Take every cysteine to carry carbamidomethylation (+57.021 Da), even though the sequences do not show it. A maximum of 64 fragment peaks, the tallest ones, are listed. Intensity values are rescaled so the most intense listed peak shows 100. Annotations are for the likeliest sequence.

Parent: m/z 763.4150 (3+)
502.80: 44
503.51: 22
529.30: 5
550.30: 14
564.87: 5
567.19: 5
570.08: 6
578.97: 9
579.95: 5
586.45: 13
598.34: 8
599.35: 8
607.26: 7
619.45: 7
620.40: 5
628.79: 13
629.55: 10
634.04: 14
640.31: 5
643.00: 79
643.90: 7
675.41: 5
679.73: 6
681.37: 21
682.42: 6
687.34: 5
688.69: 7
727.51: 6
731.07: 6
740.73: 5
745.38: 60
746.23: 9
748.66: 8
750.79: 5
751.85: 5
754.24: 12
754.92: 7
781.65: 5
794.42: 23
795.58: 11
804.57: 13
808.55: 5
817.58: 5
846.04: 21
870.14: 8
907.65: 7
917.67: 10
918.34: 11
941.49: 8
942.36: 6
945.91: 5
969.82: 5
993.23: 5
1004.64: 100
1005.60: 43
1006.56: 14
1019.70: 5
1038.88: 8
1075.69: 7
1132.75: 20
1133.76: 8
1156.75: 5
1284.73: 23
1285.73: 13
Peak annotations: y4 550.30; y5 681.37; y6 794.42; y7 907.65; y8 1004.64; y8(2+) 502.80; y9 1075.69; y10 1132.75; y11(2+) 640.31; y16(2+) 846.04; b5 598.34; b7 808.55; b11 1156.75; b11(2+) 578.97; b12(2+) 607.26; b13 1284.73; b13(2+) 643.00; b16(2+) 804.57; b17(2+) 870.14; b19(2+) 993.23; b13-H2O(2+) 634.04; y6+i 795.58; y8+i 1005.60; y10+i 1133.76; b13+i 1285.73
Assignment: VLKQEPISGGFGAPLLMFVER [confident, 99%]
Chemical formula: C106H170N26O28S | Monoisotopic mass: 2287.2399 Da | Mass error: -7.3 ppm | Source protein: Uncharacterized protein (CHLRE_02g111800v5, A0A2K3E312) | Residues: 169-189 | Species: Chlamydomonas reinhardtii | Measured neutral mass: 2287.223 Da | Order taken from the database: V1-E5, P6-I7, S8-G10, F18-V19, E20-R21

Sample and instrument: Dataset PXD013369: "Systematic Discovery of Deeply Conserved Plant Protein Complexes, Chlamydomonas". The sample derives from Chlamydomonas reinhardtii. Sample conditions: run type: fraction series; strain: UTEX 2337 (cell wall-less); material: whole cells; extract: nuclear extract (CelLytic PN kit); method: size exclusion fractionation (BioSep-SEC-s4000), Orbitrap Fusion; fraction: 34. The sample was digested using trypsin. MS2 resolution: low (0.5 m/z tolerance).